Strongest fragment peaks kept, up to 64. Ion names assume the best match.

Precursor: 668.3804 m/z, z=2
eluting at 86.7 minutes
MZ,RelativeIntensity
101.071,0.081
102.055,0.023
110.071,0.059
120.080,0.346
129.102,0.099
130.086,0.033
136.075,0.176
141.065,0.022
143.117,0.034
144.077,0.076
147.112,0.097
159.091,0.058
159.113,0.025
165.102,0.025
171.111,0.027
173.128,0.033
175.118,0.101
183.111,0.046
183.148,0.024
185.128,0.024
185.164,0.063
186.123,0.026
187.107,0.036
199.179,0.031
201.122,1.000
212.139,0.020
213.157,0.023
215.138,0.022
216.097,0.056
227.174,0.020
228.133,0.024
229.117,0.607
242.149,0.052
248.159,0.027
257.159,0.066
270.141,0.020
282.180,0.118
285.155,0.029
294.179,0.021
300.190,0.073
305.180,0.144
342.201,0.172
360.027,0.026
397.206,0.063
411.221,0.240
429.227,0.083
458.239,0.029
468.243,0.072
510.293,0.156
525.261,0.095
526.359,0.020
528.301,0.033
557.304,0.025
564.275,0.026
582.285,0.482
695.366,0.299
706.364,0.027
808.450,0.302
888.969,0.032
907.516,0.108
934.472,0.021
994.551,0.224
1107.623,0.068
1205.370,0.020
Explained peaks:
mz,ion
147.112,y1
248.159,y2
305.180,y3
468.243,y4
525.261,y5
582.285,y6
695.366,y7
808.450,y8
907.516,y9
994.551,y10
1107.623,y11
229.117,b2
342.201,b3
429.227,b4
528.301,b5
129.102,y1-H2O
130.086,y1-NH3
564.275,y6-H2O
411.221,b4-H2O
510.293,b5-H2O
201.122,a2
143.117,int. LG-CO
159.113,int. SV-CO
171.111,int. LG
185.164,int. VI-CO
187.107,int. SV
199.179,int. IL-CO
213.157,int. VI
227.174,int. IL
228.133,int. LGG
282.180,int. LSV-H2O
300.190,int. LSV
136.075,Y immonium
Top hit: DILSVILGGYGTK, probability 99%
Modified residues: none; Elemental formula: C61H102N14O19; Mass error: +1.3 ppm; Cleavages seen: 11 of 12; From protein: NAD(P) transhydrogenase, mitochondrial (PHATRDRAFT_23552, B7GC36); Organism: Phaeodactylum tricornutum; Observed mass: 1334.746 Da; Residues the ladder does not order: D1-I2

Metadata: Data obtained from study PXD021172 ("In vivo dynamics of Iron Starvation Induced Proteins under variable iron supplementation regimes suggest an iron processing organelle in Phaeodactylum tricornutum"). Sample origin: Phaeodactylum tricornutum. Conditions of this sample: material: cells. Digest: trypsin. What were the spectra measured on? Q Exactive Plus.